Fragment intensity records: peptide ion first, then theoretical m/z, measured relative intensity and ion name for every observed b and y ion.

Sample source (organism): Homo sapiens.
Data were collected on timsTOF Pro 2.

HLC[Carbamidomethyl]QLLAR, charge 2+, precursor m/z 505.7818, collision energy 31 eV
[246.156, 24] y2
[251.150, 25] b2
[359.240, 23] y3
[411.181, 21] b3
[472.324, 20] y4
[539.240, 36] b4
[600.383, 37] y5
[652.324, 60] b5
[760.413, 59] y6
[765.408, 33] b6
[836.445, 16] b7
[873.497, 100] y7

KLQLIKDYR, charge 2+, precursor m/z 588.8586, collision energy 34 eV
[242.186, 16] b2
[338.182, 68] y2
[370.245, 27] b3
[453.209, 28] y3
[483.329, 13] b4
[581.304, 12] y4
[596.413, 23] b5
[694.388, 77] y5
[724.508, 16] b6
[807.472, 75] y6
[839.535, 100] b7
[935.531, 25] y7
[1002.598, 14] b8
[1048.615, 35] y8

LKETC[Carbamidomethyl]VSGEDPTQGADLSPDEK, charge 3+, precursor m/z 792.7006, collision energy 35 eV
[391.182, 45] y3
[437.711, 46] y8^2
[472.277, 61] b4
[488.235, 44] y4
[502.740, 40] b9^2
[530.251, 100] y10^2
[560.253, 36] b10^2
[575.267, 50] y5
[629.302, 54] y12^2
[632.307, 63] b5
[659.303, 39] b12^2
[686.815, 19] y13^2
[688.351, 16] y6
[723.332, 94] b13^2
[731.376, 51] b6
[751.843, 37] b14^2
[779.847, 41] y15^2
[787.362, 67] b15^2
[803.378, 64] y7
[818.408, 29] b7
[823.363, 44] y16^2
[844.875, 5] b16^2
[874.415, 10] y8
[875.429, 38] b8
[931.437, 75] y9
[944.933, 32] b18^2
[952.913, 29] y18^2
[1003.436, 34] y19^2
[1004.472, 27] b9
[1059.495, 35] y10
[1115.494, 31] b21^2
[1119.499, 36] b10
[1160.543, 33] y11
[1257.596, 30] y12
[1317.599, 35] b12
[1372.623, 27] y13
[1502.679, 17] b14

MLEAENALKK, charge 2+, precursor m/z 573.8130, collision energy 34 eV
[275.208, 67] y2
[374.174, 51] b3
[459.329, 31] y4
[573.372, 64] y5
[688.297, 12] b6
[702.414, 49] y6
[773.452, 100] y7
[872.418, 7] b8
[902.494, 76] y8
[1015.578, 53] y9

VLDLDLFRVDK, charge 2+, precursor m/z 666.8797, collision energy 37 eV
[213.160, 44] b2
[262.140, 71] y2
[328.187, 100] b3
[361.208, 34] y3
[517.309, 36] y4
[556.298, 35] b5
[664.378, 62] y5
[669.382, 31] b6
[777.462, 49] y6
[892.489, 26] y7
[972.551, 11] b8
[1005.573, 40] y8
[1071.620, 6] b9
[1120.600, 27] y9
[1186.647, 27] b10
[1233.684, 11] y10

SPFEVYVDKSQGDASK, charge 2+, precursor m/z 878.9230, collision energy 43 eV
[234.145, 33] y2
[305.182, 69] y3
[461.203, 75] b4
[477.230, 45] y5
[560.271, 64] b5
[605.289, 100] y6
[692.321, 53] y7
[723.335, 59] b6
[820.416, 79] y8
[822.403, 24] b7
[935.443, 69] y9
[937.430, 16] b8
[1034.511, 43] y10
[1065.525, 47] b9
[1152.557, 27] b10
[1197.575, 39] y11
[1280.616, 18] b11
[1296.643, 39] y12
[1337.637, 34] b12
[1425.686, 18] y13
[1523.701, 24] b14
[1572.754, 15] y14

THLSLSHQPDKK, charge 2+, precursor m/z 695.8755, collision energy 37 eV
[239.114, 69] b2
[390.235, 77] y3
[487.287, 62] y4
[615.346, 35] y5
[639.346, 88] b6
[839.437, 81] y7
[904.464, 55] b8
[1039.553, 100] y9
[1116.543, 80] b10
[1152.637, 66] y10

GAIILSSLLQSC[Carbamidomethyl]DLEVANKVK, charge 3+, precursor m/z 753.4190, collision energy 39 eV
[355.234, 71] b4
[488.319, 100] y4
[559.356, 65] y5
[642.382, 29] b7
[658.425, 50] y6
[752.395, 55] y13^2
[852.453, 70] y15^2
[895.969, 78] y16^2
[952.512, 79] y17^2
[1009.054, 51] y18^2
[1015.578, 36] y9
[1175.609, 50] y10
[1262.641, 54] y11
[1390.699, 48] y12
[1503.784, 34] y13